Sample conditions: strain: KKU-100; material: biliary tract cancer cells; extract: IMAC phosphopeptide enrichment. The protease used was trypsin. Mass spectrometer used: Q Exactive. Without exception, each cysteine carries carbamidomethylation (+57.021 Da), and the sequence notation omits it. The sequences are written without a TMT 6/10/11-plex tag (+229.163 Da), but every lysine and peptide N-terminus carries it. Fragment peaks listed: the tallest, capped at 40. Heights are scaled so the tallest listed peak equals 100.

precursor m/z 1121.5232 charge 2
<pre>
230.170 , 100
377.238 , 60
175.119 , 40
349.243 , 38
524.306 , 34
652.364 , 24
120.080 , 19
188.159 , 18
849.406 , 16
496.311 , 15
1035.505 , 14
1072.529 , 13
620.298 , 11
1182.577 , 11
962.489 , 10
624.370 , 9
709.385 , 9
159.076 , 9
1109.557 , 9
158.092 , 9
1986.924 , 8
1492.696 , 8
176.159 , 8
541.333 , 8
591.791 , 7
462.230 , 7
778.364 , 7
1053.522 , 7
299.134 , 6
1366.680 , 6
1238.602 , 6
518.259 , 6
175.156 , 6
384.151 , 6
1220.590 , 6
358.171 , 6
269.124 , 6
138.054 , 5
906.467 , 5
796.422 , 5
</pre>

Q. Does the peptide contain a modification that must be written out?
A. Yes, it is modified: phosphorylation on S5.

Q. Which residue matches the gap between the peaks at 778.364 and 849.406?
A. Difference 71.042, in line with alanine (A) (residue mass 71.037).

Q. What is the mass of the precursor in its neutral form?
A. 2241.032 Da, found by subtracting 1.00728 from the m/z and multiplying the difference by 2.

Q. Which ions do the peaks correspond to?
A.
- cleaved tag, 230.170
- b1, 377.238
- y1, 175.119
- a1, 349.243
- b2, 524.306
- b3, 652.364
- imm(F), 120.080
- y9, 849.406
- a2, 496.311
- b7-H3PO4, 1035.505
- parent-H3PO4²⁺, 1072.529
- y6, 620.298
- b8-H3PO4, 1182.577
- y10, 962.489
- a3, 624.370
- b4, 709.385
- internal AS, 159.076
- y11, 1109.557
- y1-NH3, 158.092
- y15-H3PO4, 1492.696
- y4, 462.230
- y8, 778.364
- y12, 1238.602
- internal QEFL, 518.259
- y12-H2O, 1220.590
- y3-NH3, 358.171
- b6-H3PO4, 906.467

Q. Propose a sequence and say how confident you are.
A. FFQGS[Phospho]QEFLASASASAER, 99%

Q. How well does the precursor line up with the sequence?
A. From the calculated m/z, 1121.5226, an error of +0.5 ppm follows.

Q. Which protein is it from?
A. Zinc finger CCCH-type antiviral protein 1 (ZC3HAV1, Q7Z2W4), residues 253 to 270.